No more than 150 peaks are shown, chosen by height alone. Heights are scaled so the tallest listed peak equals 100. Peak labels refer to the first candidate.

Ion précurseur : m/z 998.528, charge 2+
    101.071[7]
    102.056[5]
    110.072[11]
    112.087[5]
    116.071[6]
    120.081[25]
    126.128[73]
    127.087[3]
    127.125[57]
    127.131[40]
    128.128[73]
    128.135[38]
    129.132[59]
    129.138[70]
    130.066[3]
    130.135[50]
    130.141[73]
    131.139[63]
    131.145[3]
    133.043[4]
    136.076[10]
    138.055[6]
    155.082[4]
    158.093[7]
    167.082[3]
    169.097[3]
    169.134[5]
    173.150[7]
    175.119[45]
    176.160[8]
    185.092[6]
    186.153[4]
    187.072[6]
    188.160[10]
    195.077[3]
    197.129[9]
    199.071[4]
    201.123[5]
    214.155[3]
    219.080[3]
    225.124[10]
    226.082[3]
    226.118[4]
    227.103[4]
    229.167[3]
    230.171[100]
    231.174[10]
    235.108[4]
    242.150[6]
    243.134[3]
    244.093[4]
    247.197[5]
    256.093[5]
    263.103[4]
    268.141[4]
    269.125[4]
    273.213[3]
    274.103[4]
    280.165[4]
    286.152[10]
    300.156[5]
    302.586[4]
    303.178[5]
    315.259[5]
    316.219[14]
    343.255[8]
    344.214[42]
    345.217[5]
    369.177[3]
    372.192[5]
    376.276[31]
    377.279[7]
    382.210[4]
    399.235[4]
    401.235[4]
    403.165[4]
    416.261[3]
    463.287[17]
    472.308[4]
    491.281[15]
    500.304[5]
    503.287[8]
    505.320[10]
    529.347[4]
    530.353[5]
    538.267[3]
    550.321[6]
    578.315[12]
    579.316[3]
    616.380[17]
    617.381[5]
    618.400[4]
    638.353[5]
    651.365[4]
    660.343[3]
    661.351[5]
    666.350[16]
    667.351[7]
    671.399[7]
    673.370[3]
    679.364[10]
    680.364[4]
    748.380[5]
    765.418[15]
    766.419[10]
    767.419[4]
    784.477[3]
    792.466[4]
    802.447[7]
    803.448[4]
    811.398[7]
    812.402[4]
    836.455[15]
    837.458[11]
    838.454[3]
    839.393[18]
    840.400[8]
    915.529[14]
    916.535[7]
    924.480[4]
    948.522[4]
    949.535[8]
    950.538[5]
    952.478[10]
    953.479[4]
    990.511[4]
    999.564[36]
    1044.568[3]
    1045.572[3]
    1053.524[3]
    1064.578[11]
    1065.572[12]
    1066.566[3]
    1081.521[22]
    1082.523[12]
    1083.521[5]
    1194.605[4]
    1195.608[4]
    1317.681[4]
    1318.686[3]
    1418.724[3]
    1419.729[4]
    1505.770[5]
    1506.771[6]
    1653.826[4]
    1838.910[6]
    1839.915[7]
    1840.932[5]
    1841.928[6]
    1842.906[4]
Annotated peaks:
101.071 imm(Q)
102.056 imm(E)
112.087 imm(R-NH3)
120.081 imm(F)
126.128 reporter ion
127.125 reporter ion
127.131 reporter ion
128.128 reporter ion
128.135 reporter ion
129.132 reporter ion
129.138 reporter ion
130.135 reporter ion
130.141 reporter ion
131.139 reporter ion
131.145 reporter ion
133.043 imm(C(cam))
158.093 y1-NH3
175.119 y1
230.171 whole tag
231.174 whole tag isotope
256.093 GES-H2O internal
274.103 GES internal
286.152 y2-NH3
300.156 ELG internal
303.178 y2
316.219 a1
344.214 b1
345.217 b1 isotope
399.235 y3-NH3
403.165 C(+57.02)LE internal
416.261 y3
463.287 a2
491.281 b2
529.347 y4
550.321 a3
578.315 b3
579.316 b3 isotope
616.380 y5
617.381 y5 isotope
651.365 a4
661.351 b4-H2O
679.364 b4
680.364 b4 isotope
802.447 y7
803.448 y7 isotope
811.398 a5
812.402 a5 isotope
839.393 b5
840.400 b5 isotope
915.529 y8
916.535 y8 isotope
924.480 a6
952.478 b6
953.479 b6 isotope
1044.568 y9
1045.572 y9 isotope
1053.524 a7
1081.521 b7
1082.523 b7 isotope
1083.521 b7 2nd isotope
1194.605 b8
1195.608 b8 isotope
1317.681 y11
1318.686 y11 isotope
1418.724 y12
1419.729 y12 isotope
1505.770 y13
1506.771 y13 isotope
Proposed sequence: (+229.16)-NFSTC(+57.02)LELGESLLQR
Certainty: 0.99
Mods: a TMT 6/10/11-plex tag on the N-terminus and carbamidomethylation on C5 | Molecular formula: C83[13C]4H143N22[15N]O28S | Calculated mass: 1995.0298 Da | Explained intensity: 69% | Bond coverage: 13 of 14 | Protein: Spectrin beta chain, erythrocytic (Sptb, P15508) | Position in protein: 1949-1963 | Species: Mus musculus | Residues the ladder does not order: G9-E10

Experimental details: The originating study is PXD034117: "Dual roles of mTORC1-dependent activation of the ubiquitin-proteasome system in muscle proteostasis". Sampled organism(s): Mus musculus. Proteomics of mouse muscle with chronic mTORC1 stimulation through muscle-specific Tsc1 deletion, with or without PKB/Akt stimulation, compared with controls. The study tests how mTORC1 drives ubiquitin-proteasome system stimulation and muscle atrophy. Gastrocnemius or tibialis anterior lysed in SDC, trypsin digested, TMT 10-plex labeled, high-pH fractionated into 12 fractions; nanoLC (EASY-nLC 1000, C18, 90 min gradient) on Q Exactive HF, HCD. Sample details: material: skeletal muscle. Protein digestion was performed with trypsin. Measurements were performed with Q Exactive HF as the instrument.